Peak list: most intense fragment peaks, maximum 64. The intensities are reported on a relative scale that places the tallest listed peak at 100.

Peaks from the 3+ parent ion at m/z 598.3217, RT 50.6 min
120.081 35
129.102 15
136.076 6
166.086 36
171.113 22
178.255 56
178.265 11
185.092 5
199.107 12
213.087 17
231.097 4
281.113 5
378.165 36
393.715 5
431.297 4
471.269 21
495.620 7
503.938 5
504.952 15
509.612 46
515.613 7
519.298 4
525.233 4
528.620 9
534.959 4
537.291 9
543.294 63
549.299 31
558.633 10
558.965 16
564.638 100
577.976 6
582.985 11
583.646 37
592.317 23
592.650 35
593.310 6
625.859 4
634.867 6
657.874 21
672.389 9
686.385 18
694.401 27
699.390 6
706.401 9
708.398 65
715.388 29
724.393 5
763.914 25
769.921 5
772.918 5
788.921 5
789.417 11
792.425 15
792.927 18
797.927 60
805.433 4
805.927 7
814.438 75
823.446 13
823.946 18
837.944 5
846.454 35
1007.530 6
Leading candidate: TPGAGRFVPRKTFPDF, highly likely, 90%
Molecular formula: C84H125N23O21; Calculated mass: 1791.9420 Da; Mass error: +0.7 ppm; From protein: Dihydropyrimidinase-related protein 4 (DPYSL4, O14531); Precursor neutral mass: 1791.943 Da; Order not shown by the fragments: G3-V8, P9-T12
Interpreted peaks: 120.081 is F immonium; 166.086 is y1+; 171.113 is a2+; 185.092 is PD-CO internal; 199.107 is b2+; 213.087 is PD internal; 281.113 is y2+; 378.165 is y3+; 393.715 is b8++; 525.233 is y4+; 564.638 is y15+++; 592.317 is prec-H2O+++; 592.650 is prec-NH3+++; 625.859 is b12-H2O++; 634.867 is b12++; 699.390 is b13-H2O++; 708.398 is b13++; 788.921 is y14-H2O++; 789.417 is y14-NH3++; 797.927 is y14++; 805.433 is b15-H2O++; 805.927 is b15-NH3++; 814.438 is b15++; 837.944 is y15-NH3++; 846.454 is y15++; 1007.530 is y8+

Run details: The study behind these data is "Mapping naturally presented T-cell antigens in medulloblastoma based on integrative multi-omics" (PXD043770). Organism(s): Homo sapiens. Immunopeptidomics atlas of medulloblastoma: HLA class I and class II peptides were immunoprecipitated from tumors of patients and sequenced by LC-MS/MS to find tumor-associated antigens, compared against a benign immunopeptidome database and integrated with transcriptomic and epigenetic data. Each tumor gives HLA class I and, for some, class II eluates, often with repeated injections. Recorded for this sample: material: brain tumor tissue; clinical group: medulloblastoma; extract: HLA class II immunoprecipitation (Tü39 and L243). The peptides were analyzed without enzymatic digestion. The instrument in this experiment was Orbitrap Fusion Lumos; ions were fragmented by HCD.